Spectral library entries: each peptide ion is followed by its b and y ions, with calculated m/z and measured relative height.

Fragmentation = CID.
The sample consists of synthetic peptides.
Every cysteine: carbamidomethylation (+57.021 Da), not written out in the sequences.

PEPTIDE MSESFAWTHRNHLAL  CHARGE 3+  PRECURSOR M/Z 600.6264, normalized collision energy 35
'203.139' '11' (y2)
'219.080' '27' (b2)
'227.145' '12' (y4++)
'284.166' '5' (y5++)
'316.223' '4' (y3)
'348.122' '10' (b3)
'362.217' '1' (y6++)
'430.746' '14' (y7++)
'435.154' '10' (b4)
'453.282' '11' (y4)
'481.270' '17' (y8++)
'539.227' '19' (b9++)
'567.325' '12' (y5)
'574.310' '57' (y9++)
'582.223' '96' (b5)
'609.828' '44' (y10++)
'617.277' '8' (b10++)
'653.260' '3' (b6)
'674.299' '8' (b11++)
'683.362' '106' (y11++)
'723.426' '6' (y6)
'726.878' '316' (y12++)
'742.828' '28' (b12++)
'791.400' '584' (y13++)
'799.370' '98' (b13++)
'834.889' '999' (b14++)
'834.916' '999' (y14++)
'860.485' '7' (y7)
'940.387' '13' (b8)
'961.533' '3' (y8)
'1147.612' '1' (y9)
'1218.649' '1' (y10)

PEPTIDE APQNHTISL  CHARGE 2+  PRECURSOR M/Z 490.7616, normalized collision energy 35
'169.097' '23' (b2)
'219.134' '697' (y2)
'274.632' '3' (b5++)
'297.156' '12' (b3)
'325.156' '32' (b6++)
'332.218' '108' (y3)
'381.698' '247' (b7++)
'406.717' '105' (y7++)
'411.199' '169' (b4)
'425.214' '527' (b8++)
'433.266' '47' (y4)
'455.243' '520' (y8++)
'548.258' '99' (b5)
'570.325' '21' (y5)
'649.305' '106' (b6)
'684.367' '62' (y6)
'762.389' '999' (b7)
'812.426' '75' (y7)
'849.421' '113' (b8)
'909.479' '8' (y8)

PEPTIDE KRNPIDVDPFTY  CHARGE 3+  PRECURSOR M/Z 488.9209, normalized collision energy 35
'143.105' '1' (b2++)
'182.081' '113' (y1)
'200.127' '1' (b3++)
'248.653' '1' (b4++)
'283.129' '108' (y2)
'285.203' '1' (b2)
'305.195' '15' (b5++)
'362.709' '25' (b6++)
'399.246' '2' (b3)
'412.243' '9' (b7++)
'430.197' '1' (y3)
'469.756' '509' (b8++)
'496.299' '1' (b4)
'518.283' '6' (b9++)
'527.250' '4' (y4)
'591.817' '446' (b10++)
'609.383' '1' (b5)
'642.277' '999' (y5)
'642.341' '999' (b11++)
'724.410' '3' (b6)
'741.345' '1' (y6)
'823.478' '1' (b7)
'856.372' '1' (y7)
'938.505' '4' (b8)
'969.456' '1' (y8)
'1035.558' '1' (b9)
'1182.627' '1' (b10)

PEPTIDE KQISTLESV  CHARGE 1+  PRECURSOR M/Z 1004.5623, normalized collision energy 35
'334.161' '10' (y3)
'370.245' '98' (b3)
'447.245' '16' (y4)
'457.277' '58' (b4)
'548.293' '13' (y5)
'558.325' '134' (b5)
'635.325' '85' (y6)
'671.409' '569' (b6)
'748.409' '80' (y7)
'800.451' '999' (b7)
'876.467' '96' (y8)
'887.483' '714' (b8)

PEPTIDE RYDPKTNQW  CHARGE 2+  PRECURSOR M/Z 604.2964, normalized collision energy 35
'205.097' '7' (y1)
'320.172' '24' (b2)
'333.156' '22' (y2)
'381.201' '4' (b6++)
'387.201' '1' (y6++)
'435.199' '999' (b3)
'438.222' '9' (b7++)
'447.199' '16' (y3)
'502.251' '53' (b8++)
'526.246' '2' (y8++)
'532.251' '29' (b4)
'548.246' '23' (y4)
'660.346' '74' (b5)
'676.341' '5' (y5)
'761.394' '13' (b6)
'773.394' '722' (y6)
'875.437' '44' (b7)
'888.421' '3' (y7)
'1003.496' '13' (b8)
'1051.484' '4' (y8)

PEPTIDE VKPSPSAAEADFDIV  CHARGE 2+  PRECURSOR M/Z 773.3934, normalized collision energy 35
'228.171' '40' (b2)
'231.170' '18' (y2)
'325.223' '5' (b3)
'334.192' '5' (b7++)
'346.197' '9' (y3)
'412.255' '29' (b4)
'493.266' '33' (y4)
'509.308' '15' (b5)
'527.264' '42' (b11++)
'596.340' '26' (b6)
'600.798' '23' (b12++)
'658.312' '999' (b13++)
'667.377' '73' (b7)
'679.330' '112' (y6)
'714.854' '848' (b14++)
'723.859' '132' (y14++)
'738.414' '87' (b8)
'808.372' '30' (y7)
'867.457' '150' (b9)
'879.409' '26' (y8)
'938.494' '108' (b10)
'950.447' '9' (y9)
'1037.479' '7' (y10)
'1053.521' '159' (b11)
'1134.531' '63' (y11)
'1200.589' '102' (b12)
'1221.563' '1' (y12)
'1315.616' '258' (b13)
'1318.616' '478' (y13)
'1428.701' '9' (b14)
'1446.711' '1' (y14)

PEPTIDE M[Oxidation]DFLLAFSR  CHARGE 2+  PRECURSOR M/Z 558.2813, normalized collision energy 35
'175.119' '30' (y1)
'262.151' '302' (y2)
'263.070' '262' (b2)
'297.174' '2' (y5++)
'409.219' '495' (y3)
'410.138' '612' (b3)
'427.250' '25' (y7++)
'480.257' '999' (y4)
'523.222' '430' (b4)
'593.341' '887' (y5)
'636.306' '470' (b5)
'706.425' '594' (y6)
'707.343' '422' (b6)
'853.493' '378' (y7)
'854.412' '335' (b7)
'941.444' '37' (b8)
'968.520' '54' (y8)

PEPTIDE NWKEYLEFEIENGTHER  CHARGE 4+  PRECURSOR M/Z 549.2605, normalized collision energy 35
'175.119' '14' (y1)
'181.428' '3' (y4+++)
'200.435' '3' (y5+++)
'215.116' '13' (b3++)
'221.114' '3' (y3++)
'238.449' '3' (y6+++)
'300.148' '17' (y5++)
'301.130' '66' (b2)
'304.162' '9' (y2)
'357.170' '81' (y6++)
'361.169' '18' (b5++)
'362.172' '12' (y9+++)
'411.195' '584' (y10+++)
'417.711' '119' (b6++)
'421.691' '153' (y7++)
'429.224' '19' (b3)
'441.220' '12' (y3)
'454.209' '70' (y11+++)
'478.233' '641' (y8++)
'482.232' '377' (b7++)
'491.904' '67' (y12+++)
'542.268' '56' (y4)
'542.755' '295' (y9++)
'555.766' '7' (b8++)
'558.267' '11' (b4)
'589.272' '9' (y14+++)
'599.290' '20' (y5)
'616.289' '999' (y10++)
'620.288' '174' (b9++)
'631.971' '210' (y15+++)
'676.830' '59' (b10++)
'680.810' '458' (y11++)
'693.997' '125' (y16+++)
'713.333' '30' (y6)
'721.330' '84' (b5)
'737.352' '50' (y12++)
'741.351' '15' (b11++)
'818.884' '4' (y13++)
'826.883' '3' (b13++)
'834.414' '105' (b6)
'842.375' '15' (y7)
'877.407' '1' (b14++)
'883.405' '9' (y14++)
'947.453' '17' (y15++)
'955.459' '7' (y8)
'963.457' '136' (b7)
'1040.492' '2' (y16++)
'1110.526' '16' (b8)
'1239.568' '9' (b9)
'1360.613' '1' (y11)

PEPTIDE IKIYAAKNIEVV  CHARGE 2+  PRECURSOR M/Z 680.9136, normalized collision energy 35
'217.155' '15' (y2)
'242.186' '33' (b2)
'346.197' '7' (y3)
'351.213' '1' (y6++)
'355.270' '37' (b3)
'422.250' '2' (y8++)
'459.281' '3' (y4)
'503.782' '2' (y9++)
'508.319' '22' (b9++)
'518.334' '42' (b4)
'560.324' '1' (y10++)
'572.840' '241' (b10++)
'573.324' '241' (y5)
'589.371' '47' (b5)
'622.374' '999' (b11++)
'624.372' '28' (y11++)
'660.408' '97' (b6)
'701.419' '32' (y6)
'772.456' '54' (y7)
'788.503' '24' (b7)
'843.493' '52' (y8)
'902.546' '10' (b8)
'1006.557' '108' (y9)
'1015.630' '64' (b9)
'1119.641' '132' (y10)
'1144.672' '105' (b10)
'1243.741' '5' (b11)
'1247.736' '1' (y11)